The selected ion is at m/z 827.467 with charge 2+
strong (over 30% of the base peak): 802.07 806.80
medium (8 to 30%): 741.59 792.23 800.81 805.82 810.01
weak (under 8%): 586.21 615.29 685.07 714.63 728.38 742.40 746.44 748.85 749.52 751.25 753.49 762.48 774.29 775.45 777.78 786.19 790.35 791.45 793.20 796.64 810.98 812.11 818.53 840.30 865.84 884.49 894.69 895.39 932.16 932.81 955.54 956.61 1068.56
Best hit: [Carbamidomethyl]-DLGQDLAGVIAIQRK
Certainty: leaning, 80%
Next best: D[Carbamidomethyl]LGQDLAGVIAIQRK (doubtful, 10%)
Measured neutral mass: 1652.919 Da
Fragment annotation under the best match:
586.21 → b5
615.29 → y5
728.38 → y6
741.59 → y14++
884.49 → y8
955.54 → y9

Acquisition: Peptides were generated by digestion with trypsin. Fragmentation: CID. Expect fragment mass errors of up to 0.5 m/z.